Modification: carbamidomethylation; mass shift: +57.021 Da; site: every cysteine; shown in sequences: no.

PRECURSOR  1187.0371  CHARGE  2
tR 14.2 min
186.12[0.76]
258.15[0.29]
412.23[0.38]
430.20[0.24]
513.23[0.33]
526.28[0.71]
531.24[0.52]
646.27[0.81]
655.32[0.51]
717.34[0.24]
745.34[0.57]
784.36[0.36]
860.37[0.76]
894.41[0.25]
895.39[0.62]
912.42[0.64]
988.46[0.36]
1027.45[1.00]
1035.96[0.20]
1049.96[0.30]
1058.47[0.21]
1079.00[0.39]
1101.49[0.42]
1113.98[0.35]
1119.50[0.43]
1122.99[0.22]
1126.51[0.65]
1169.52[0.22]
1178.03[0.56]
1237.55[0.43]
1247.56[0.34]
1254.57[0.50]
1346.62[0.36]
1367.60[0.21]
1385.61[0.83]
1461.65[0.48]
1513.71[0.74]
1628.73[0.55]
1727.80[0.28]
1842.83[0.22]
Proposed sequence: SEGKEDVDKMQVDQEEGGHQK
Conf.: 0.99
Lower-ranked matches: n/a
Modifications: none
Elemental formula: C95H153N29O40S
Monoisotopic mass: 2372.0550 Da
Explained intensity: 95%
Bonds covered: 16 of 20
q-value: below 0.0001
Source protein: Heat shock 70 kDa protein 4L (Hspa4l, P48722)
Protein positions: 519-539
Residues whose order the peaks leave open: S1-E2, G3-E5
Fragment matches:
412.23  y3
526.28  y5
655.32  y6
784.36  y7
912.42  y8
1027.45  y9
1126.51  y10
1254.57  y11
1385.61  y12
1513.71  y13
1628.73  y14
1727.80  y15
1842.83  y16
1079.00  y19++
531.24  b5
646.27  b6
745.34  b7
860.37  b8
988.46  b9
1119.50  b10
1247.56  b11
1346.62  b12
1461.65  b13
1049.96  b19++
1113.98  b20++
258.15  y2-NH3
894.41  y8-H2O
895.39  y8-NH3
1237.55  y11-NH3
1367.60  y12-H2O
513.23  b5-H2O
1101.49  b10-H2O
717.34  a7
1178.03  precursor-H2O++
186.12  internal-GK
430.20  internal-GKED

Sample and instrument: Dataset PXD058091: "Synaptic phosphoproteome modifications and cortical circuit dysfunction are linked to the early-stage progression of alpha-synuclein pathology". The analysed material came from Mus musculus. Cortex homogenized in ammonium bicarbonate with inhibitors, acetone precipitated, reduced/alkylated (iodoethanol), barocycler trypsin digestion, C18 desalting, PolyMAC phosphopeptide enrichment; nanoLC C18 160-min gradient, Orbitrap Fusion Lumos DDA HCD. The sample: strain: C57; material: sensorimotor cortex homogenate; treatment: alpha-synuclein preformed fibrils; time: 3 months post-injection; extract: phosphopeptide enrichment (PolyMAC). The protease here was trypsin. How were the spectra acquired? On Orbitrap Fusion Lumos, using HCD.